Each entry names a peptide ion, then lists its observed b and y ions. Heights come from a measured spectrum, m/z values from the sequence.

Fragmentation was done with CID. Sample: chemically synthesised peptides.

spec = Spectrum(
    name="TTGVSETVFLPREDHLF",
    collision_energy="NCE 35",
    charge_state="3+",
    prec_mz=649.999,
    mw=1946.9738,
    x=[873.446, 795.402, 751.886, 844.936, 687.364, 891.955, 359.193, 513.772, 587.306, 636.840, 203.103, 913.453, 923.970, 457.230, 835.413, 531.256, 575.267],
    height=[100, 57, 9, 9, 5, 5, 4, 4, 4, 4, 3, 3, 3, 2, 2, 1, 1],
    ann=["y_15^2", "y_13^2", "y_12^2", "y_14^2", "y_11^2", "b_16^2", "b_4", "y_8^2", "y_9^2", "y_10^2", "b_2", "y_7", "y_16^2", "y_7^2", "b_15^2", "y_4", "b_6"]
)

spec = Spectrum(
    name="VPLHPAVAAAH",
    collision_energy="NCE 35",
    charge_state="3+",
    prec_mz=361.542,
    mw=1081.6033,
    x=[492.275, 318.677, 443.748, 308.184, 468.257, 447.271, 636.346, 387.206, 369.188, 156.077, 197.128, 615.361],
    height=[100, 12, 12, 7, 6, 5, 5, 4, 3, 2, 2, 1],
    ann=["y_10^2", "y_7^2", "y_9^2", "b_6^2", "y_5", "b_4", "y_7", "y_8^2", "y_4", "y_1", "b_2", "b_6"]
)

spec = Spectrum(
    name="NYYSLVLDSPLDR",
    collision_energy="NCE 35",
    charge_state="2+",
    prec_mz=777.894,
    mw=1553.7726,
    x=[815.426, 702.342, 587.315, 740.361, 914.494, 500.283, 968.472, 1055.504, 853.445, 1114.610, 1277.674, 441.177, 1027.578, 641.293, 639.340, 720.872, 278.114, 528.209, 1380.668, 457.751, 290.146, 557.809, 1265.641, 403.230, 1152.557],
    height=[100, 79, 58, 57, 50, 44, 37, 35, 25, 22, 18, 13, 13, 12, 9, 8, 5, 5, 4, 3, 2, 2, 2, 1, 1],
    ann=["y_7", "y_6", "y_5", "b_6", "y_8", "y_4", "b_8", "b_9", "b_7", "y_10", "y_11", "b_3", "y_9", "b_5", "y_11^2", "y_12^2", "b_2", "b_4", "b_12", "y_8^2", "y_2", "y_10^2", "b_11", "y_3", "b_10"]
)

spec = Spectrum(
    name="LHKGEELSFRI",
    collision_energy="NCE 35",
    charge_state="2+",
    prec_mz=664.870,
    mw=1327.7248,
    x=[950.494, 1078.589, 539.798, 608.328, 599.322, 251.150, 635.388, 565.309, 522.303, 764.430, 379.245, 893.473, 694.352, 807.436, 436.267, 435.271, 894.468, 447.240, 475.751, 288.203, 318.197, 404.222, 1041.536, 521.272, 1197.637],
    height=[100, 93, 83, 75, 74, 63, 18, 16, 15, 15, 14, 10, 8, 8, 7, 6, 6, 3, 3, 2, 2, 2, 2, 1, 1],
    ann=["y_8", "y_9", "y_9^2", "y_10^2", "b_10^2", "b_2", "y_5", "b_5", "y_4", "y_6", "b_3", "y_7", "b_6", "b_7", "b_4", "y_3", "b_8", "y_7^2", "y_8^2", "y_2", "y_5^2", "b_7^2", "b_9", "b_9^2", "b_10"]
)

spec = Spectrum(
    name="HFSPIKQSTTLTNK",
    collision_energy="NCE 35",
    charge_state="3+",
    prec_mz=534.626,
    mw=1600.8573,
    x=[659.372, 732.906, 764.415, 710.398, 582.303, 285.135, 892.473, 510.788, 677.383, 419.732, 615.856, 728.383, 576.335, 362.203, 475.287, 372.167, 446.740, 513.772, 564.296, 355.703, 463.248, 339.195, 261.156, 469.219, 1020.568, 567.330, 620.838, 671.362, 235.113],
    height=[100, 62, 60, 56, 55, 42, 35, 26, 23, 21, 21, 19, 16, 15, 12, 10, 10, 10, 8, 6, 6, 5, 4, 4, 4, 3, 2, 2, 1],
    ann=["y_12^2", "y_13^2", "y_7", "b_6", "b_5", "b_2", "y_8", "y_9^2", "y_6", "b_7^2", "y_11^2", "b_13^2", "y_5", "y_3", "y_4", "b_3", "y_8^2", "b_9^2", "b_10^2", "b_6^2", "b_8^2", "y_6^2", "y_2", "b_4", "y_9", "y_10^2", "b_11^2", "b_12^2", "b_4^2"]
)

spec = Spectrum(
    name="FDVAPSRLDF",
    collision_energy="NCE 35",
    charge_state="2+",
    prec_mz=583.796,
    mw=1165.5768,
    x=[734.383, 805.420, 433.208, 362.171, 263.103, 501.256, 904.489, 367.695, 452.748, 1001.505, 387.201, 886.478, 281.113, 637.330, 773.394, 530.261, 1019.516],
    height=[100, 31, 29, 28, 14, 14, 12, 9, 6, 5, 4, 4, 3, 2, 2, 1, 1],
    ann=["y_6", "y_7", "b_4", "b_3", "b_2", "b_9^2", "y_8", "y_6^2", "y_8^2", "b_9", "b_7^2", "b_8", "y_2", "y_5", "b_7", "b_5", "y_9"]
)

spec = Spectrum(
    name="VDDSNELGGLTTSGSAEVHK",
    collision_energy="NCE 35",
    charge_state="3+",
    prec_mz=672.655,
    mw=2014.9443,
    x=[901.432, 622.318, 958.945, 843.918, 800.402, 743.381, 593.807, 678.859, 727.373, 814.405, 915.453, 1016.501, 215.103, 773.331, 887.374, 330.130, 531.205, 583.320, 935.427, 383.240, 417.162, 458.230, 508.754, 512.283, 1000.458, 284.172, 407.706, 565.296],
    height=[100, 52, 43, 27, 25, 17, 10, 7, 7, 7, 5, 5, 4, 4, 4, 3, 3, 3, 3, 2, 2, 2, 2, 2, 2, 1, 1, 1],
    ann=["y_18^2", "y_13^2", "y_19^2", "y_17^2", "y_16^2", "y_15^2", "y_12^2", "y_14^2", "y_7", "y_8", "y_9", "y_10", "b_2", "b_7", "b_9", "b_3", "b_5", "y_5", "b_19^2", "y_3", "b_4", "y_9^2", "y_10^2", "y_4", "b_10", "y_2", "y_8^2", "y_11^2"]
)

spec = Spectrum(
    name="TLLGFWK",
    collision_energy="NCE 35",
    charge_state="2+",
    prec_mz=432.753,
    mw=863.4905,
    x=[650.366, 215.139, 537.282, 328.223, 325.687, 480.261],
    height=[100, 36, 19, 7, 2, 1],
    ann=["y_5", "b_2", "y_4", "b_3", "y_5^2", "y_3"]
)

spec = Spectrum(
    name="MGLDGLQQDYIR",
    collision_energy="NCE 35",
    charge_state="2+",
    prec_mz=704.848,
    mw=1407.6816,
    x=[822.410, 992.516, 694.352, 1107.543, 417.180, 566.293, 451.266, 610.817, 587.286, 935.495, 958.430, 639.328, 1234.577, 302.153, 288.203, 843.403, 1121.493, 474.202, 554.275, 715.344, 1277.648, 411.709, 496.762, 1220.627],
    height=[100, 89, 58, 44, 41, 34, 25, 23, 19, 16, 16, 15, 14, 12, 9, 8, 8, 7, 7, 6, 6, 2, 2, 2],
    ann=["y_6", "y_8", "y_5", "y_9", "b_4", "y_4", "y_3", "y_10^2", "b_6", "y_7", "b_9", "y_11^2", "b_11", "b_3", "y_2", "b_8", "b_10", "b_5", "y_9^2", "b_7", "y_11", "y_6^2", "y_8^2", "y_10"]
)

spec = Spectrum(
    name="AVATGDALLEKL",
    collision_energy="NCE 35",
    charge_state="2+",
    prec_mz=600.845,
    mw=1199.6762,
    x=[941.494, 535.298, 1030.578, 515.246, 858.493, 959.541, 260.197, 812.451, 699.367, 502.324, 389.239, 1069.589, 343.198, 586.283, 242.150, 801.472, 615.408, 686.445, 565.327, 400.219, 480.274, 171.113, 343.726],
    height=[100, 66, 64, 42, 33, 33, 30, 30, 28, 26, 16, 13, 11, 11, 10, 10, 9, 9, 4, 3, 3, 2, 2],
    ann=["b_10", "b_11^2", "y_10", "b_6", "y_8", "y_9", "y_2", "b_9", "b_8", "y_4", "y_3", "b_11", "b_4", "b_7", "b_3", "y_7", "y_5", "y_6", "y_11^2", "b_5", "y_9^2", "b_2", "y_6^2"]
)

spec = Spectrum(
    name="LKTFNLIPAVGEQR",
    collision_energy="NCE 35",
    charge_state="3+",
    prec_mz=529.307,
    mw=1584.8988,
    x=[378.704, 756.400, 830.513, 415.760, 489.242, 717.429, 549.340, 490.302, 499.805, 588.310, 432.220, 242.186, 359.218, 435.246, 491.788, 577.850, 642.372, 659.347, 672.867, 294.659, 604.345],
    height=[100, 73, 47, 40, 16, 15, 13, 4, 4, 4, 3, 2, 2, 2, 2, 2, 2, 2, 2, 1, 1],
    ann=["y_7^2", "y_7", "b_7", "b_7^2", "y_4", "b_6", "b_10^2", "b_4", "b_9^2", "y_5", "y_3", "b_2", "b_6^2", "y_8^2", "y_9^2", "b_11^2", "b_12^2", "y_6", "y_12^2", "y_5^2", "b_5"]
)

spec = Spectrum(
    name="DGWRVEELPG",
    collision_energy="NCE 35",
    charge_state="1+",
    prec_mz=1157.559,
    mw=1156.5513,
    x=[1042.532, 872.390, 985.510, 743.347, 515.236, 1082.526],
    height=[100, 14, 10, 5, 1, 1],
    ann=["y_9", "b_7", "y_8", "b_6", "b_4", "b_9"]
)

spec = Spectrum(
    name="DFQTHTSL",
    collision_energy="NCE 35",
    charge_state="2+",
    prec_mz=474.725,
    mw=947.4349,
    x=[686.347, 817.348, 558.288, 457.241, 263.103, 409.177, 391.161, 629.268, 730.315, 343.677, 417.211, 219.134, 320.182, 492.209, 229.124, 365.661],
    height=[100, 63, 61, 54, 44, 28, 19, 18, 17, 15, 13, 11, 10, 7, 2, 1],
    ann=["y_6", "b_7", "y_5", "y_4", "b_2", "b_7^2", "b_3", "b_5", "b_6", "y_6^2", "y_7^2", "y_2", "y_3", "b_4", "y_4^2", "b_6^2"]
)

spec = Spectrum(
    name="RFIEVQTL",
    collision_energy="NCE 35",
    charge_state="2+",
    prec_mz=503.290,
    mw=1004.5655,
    x=[437.743, 773.430, 233.150, 645.372, 874.478, 361.208, 546.303, 460.277, 417.261, 387.219, 589.319],
    height=[100, 67, 36, 31, 21, 17, 11, 7, 6, 5, 4],
    ann=["b_7^2", "b_6", "y_2", "b_5", "b_7", "y_3", "b_4", "y_4", "b_3", "b_6^2", "y_5"]
)